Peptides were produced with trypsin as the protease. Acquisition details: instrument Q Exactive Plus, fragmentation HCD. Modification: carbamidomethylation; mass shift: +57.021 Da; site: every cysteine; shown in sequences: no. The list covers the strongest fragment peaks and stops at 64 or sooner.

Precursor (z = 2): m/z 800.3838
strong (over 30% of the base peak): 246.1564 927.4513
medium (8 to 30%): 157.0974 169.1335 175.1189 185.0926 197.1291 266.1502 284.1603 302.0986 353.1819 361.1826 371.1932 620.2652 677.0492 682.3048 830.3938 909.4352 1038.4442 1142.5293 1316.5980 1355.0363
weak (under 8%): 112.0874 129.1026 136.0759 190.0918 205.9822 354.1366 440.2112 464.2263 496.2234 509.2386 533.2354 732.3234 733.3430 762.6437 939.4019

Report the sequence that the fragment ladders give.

The precursor is at m/z 800.3838, its charge is 2+, and its neutral mass is 1598.753 Da.

With water plus a proton (19.018) as the starting point, the y ladder from the C-terminus reads:
y1 175.1189: +156.1011 = R
y2 246.1564: +71.0375 = A
y3 361.1826: +115.0262 = D
y5 533.2354: +172.0528 = a gap that fits D + G (order open)
y6 620.2652: +87.0298 = S
y7 733.3430: +113.0778 = L/I
y8 830.3938: +97.0508 = P
y9 927.4513: +97.0575 = P
y11 1142.5293: +215.0780 = a gap that fits N + T, or Q + S (order open)
y13 1316.5980: +174.0687 = possibly S + S
Whole peptide (MH+) minus the last y ion: 283.16 = an unassigned stretch

b fragments, read from the N-terminus, starting with one proton (1.007):
b2 185.0926: +184.0853 = a gap that fits P + S (order open)
b3 284.1603: +99.0677 = V
b4 371.1932: +87.0329 = S

Between the cleavages of b 371.1932 and y 1142.5293, by the precursor mass: 87.05 = S

That gives {184.0853}VSS{215.0780}PPLS{172.0528}DAR; these steps do not settle the rest. Read L as L or I.

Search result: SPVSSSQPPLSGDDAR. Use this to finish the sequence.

SP accounts for the 184.0853 gap (calc. 184.085).
SQ accounts for the 215.0780 gap (calc. 215.091).
GD accounts for the 172.0528 gap (calc. 172.048).
Whole peptide: calculated 1598.754 Da, measured 1598.753.

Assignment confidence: 99%
Peak identities: 112.09 = imm(R-NH3), 157.10 = a2, 169.13 = int PV-CO, 175.12 = y1, 185.09 = b2, 197.13 = int PV, 246.16 = y2, 266.15 = b3-H2O, 284.16 = b3, 302.10 = int DDA, 353.18 = b4-H2O, 361.18 = y3, 371.19 = b4, 440.21 = b5-H2O, 464.23 = y9++, 533.24 = y5, 620.27 = y6, 733.34 = y7, 830.39 = y8, 909.44 = y9-H2O, 927.45 = y9, 1142.53 = y11, 1316.60 = y13